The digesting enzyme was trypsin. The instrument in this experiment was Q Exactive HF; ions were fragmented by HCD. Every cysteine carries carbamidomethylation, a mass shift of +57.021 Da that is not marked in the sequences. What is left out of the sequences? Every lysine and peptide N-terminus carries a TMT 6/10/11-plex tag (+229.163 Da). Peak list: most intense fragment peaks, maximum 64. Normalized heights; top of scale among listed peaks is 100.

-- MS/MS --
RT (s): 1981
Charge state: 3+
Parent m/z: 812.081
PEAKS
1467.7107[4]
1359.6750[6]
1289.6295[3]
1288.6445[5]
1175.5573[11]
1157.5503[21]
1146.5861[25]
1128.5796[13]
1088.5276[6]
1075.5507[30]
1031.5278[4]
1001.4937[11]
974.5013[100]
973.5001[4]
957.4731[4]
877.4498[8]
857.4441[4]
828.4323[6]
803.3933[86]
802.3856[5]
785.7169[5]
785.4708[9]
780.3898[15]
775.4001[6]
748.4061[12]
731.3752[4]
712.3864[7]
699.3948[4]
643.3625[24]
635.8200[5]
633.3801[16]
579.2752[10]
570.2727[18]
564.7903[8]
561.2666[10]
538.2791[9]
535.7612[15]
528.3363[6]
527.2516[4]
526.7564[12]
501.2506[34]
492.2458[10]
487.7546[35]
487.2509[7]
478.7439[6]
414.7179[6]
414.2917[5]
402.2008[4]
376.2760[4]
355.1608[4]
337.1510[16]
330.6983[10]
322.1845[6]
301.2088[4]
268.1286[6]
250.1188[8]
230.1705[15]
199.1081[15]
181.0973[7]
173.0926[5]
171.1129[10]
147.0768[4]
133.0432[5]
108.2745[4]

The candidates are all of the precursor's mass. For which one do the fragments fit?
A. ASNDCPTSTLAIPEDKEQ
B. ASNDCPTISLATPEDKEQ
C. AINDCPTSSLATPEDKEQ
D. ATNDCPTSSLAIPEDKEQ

Answer: C

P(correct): 99%
Ion assignments:
y(1) 147.0768
y(3) 633.3801
y(4) 748.4061
y(5) 877.4498
y(6) 974.5013
y(6)++ 487.7546
y(7) 1075.5507
y(7)++ 538.2791
y(8) 1146.5861
b(1) 301.2088
b(2) 414.2917
b(3) 528.3363
b(4) 643.3625
b(5) 803.3933
b(7) 1001.4937
b(8) 1088.5276
b(9) 1175.5573
b(10) 1288.6445
b(11) 1359.6750
y(4)-NH3 731.3752
y(6)-NH3 957.4731
y(8)-H2O 1128.5796
y(8)-H2O++ 564.7903
b(9)-H2O 1157.5503
a(5) 775.4001
a(7) 973.5001
internal PT-CO 171.1129
internal AT 173.0926
internal PT-H2O 181.0973
internal PT 199.1081
internal PEDKE 828.4323
immonium C(cam) 133.0432
whole tag 230.1705